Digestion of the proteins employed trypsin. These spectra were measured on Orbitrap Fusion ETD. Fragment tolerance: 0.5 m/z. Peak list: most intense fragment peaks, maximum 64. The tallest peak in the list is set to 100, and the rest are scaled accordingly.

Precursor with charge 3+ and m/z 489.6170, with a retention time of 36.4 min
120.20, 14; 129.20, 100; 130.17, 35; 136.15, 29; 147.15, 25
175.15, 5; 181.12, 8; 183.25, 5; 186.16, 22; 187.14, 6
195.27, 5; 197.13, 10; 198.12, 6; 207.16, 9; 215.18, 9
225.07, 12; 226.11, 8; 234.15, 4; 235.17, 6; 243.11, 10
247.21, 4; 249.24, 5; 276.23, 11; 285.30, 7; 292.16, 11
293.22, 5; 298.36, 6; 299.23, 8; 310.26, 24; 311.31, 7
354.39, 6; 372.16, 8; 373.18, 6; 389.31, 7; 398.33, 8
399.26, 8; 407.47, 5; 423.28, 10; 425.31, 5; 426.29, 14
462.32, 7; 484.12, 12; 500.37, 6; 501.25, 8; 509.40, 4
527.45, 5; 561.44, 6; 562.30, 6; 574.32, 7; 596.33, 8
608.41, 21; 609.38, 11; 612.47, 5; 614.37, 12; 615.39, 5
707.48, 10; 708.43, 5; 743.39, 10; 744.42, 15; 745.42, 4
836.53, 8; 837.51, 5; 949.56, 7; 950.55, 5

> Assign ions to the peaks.
| m/z | ion |
|---|---|
| 147.15 | y(1) +K |
| 310.26 | y(2) +Y |
| 423.28 | y(3) +I |
| 276.23 | y(4)²⁺ +K |
| 608.41 | y(5) +G |
| 707.48 | y(6) +V |
| 836.53 | y(7) +E |
| 949.56 | y(8) +L |
| 243.11 | b(2) +QN |
| 129.20 | y(1)-H2O |
| 292.16 | y(2)-H2O |
| 225.07 | b(2)-H2O |
| 372.16 | b(3)-H2O |
| 500.37 | b(4)-H2O |
| 501.25 | b(4)-NH3 |
| 614.37 | b(5)-NH3 |
| 743.39 | b(6)-NH3 |
| 215.18 | a(2) |
| 120.20 | F immonium |
| 136.15 | Y immonium |
| 609.38 | y(5) isotope |
| 615.39 | b(5)-NH3 isotope |
| 708.43 | y(6) isotope |
| 837.51 | y(7) isotope |
| 950.55 | y(8) isotope |

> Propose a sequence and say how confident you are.
QNFKLEVGKIYK, probability 0.99

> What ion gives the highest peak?
Assignment for m/z 129.20: y(1)-H2O, i.e. the last residue (K), charge 1+ after loss of water.